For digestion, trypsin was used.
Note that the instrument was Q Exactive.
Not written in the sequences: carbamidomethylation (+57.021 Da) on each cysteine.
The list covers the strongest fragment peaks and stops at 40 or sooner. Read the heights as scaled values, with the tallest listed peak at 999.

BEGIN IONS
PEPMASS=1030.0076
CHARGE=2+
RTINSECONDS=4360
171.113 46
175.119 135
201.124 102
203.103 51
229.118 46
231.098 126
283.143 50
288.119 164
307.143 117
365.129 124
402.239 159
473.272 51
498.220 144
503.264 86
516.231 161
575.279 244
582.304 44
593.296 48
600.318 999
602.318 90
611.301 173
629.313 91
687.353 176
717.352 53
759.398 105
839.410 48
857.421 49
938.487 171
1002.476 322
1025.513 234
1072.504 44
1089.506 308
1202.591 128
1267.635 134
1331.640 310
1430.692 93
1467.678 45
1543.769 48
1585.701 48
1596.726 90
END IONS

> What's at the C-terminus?
The residue is lysine (K).

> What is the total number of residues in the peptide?
Number of residues: 19.

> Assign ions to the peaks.
307.14 is y2; 503.26 is y4; 600.32 is y5; 687.35 is y6; 1002.48 is y9; 1089.51 is y10; 1202.59 is y11; 1331.64 is y12; 1430.69 is y13; 231.10 is b2; 288.12 is b3; 516.23 is b5; 629.31 is b6; 857.42 is b8; 1025.51 is y10-CH4SO; 1267.64 is y12-CH4SO; 498.22 is b5-H2O; 611.30 is b6-H2O; 839.41 is b8-H2O; 203.10 is a2; 171.11 is internal GL; 201.12 is internal IS; 229.12 is internal LD

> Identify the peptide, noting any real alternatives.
{"TEGLDLVEISPM[Oxidation]ASPPVCK": "very strong, 99%"}

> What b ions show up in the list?
b2, b3, b5, b6 and b8.

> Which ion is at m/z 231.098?
The peak at m/z 231.098 comes from b2, that is, the first 2 residues (TE), charge 1+.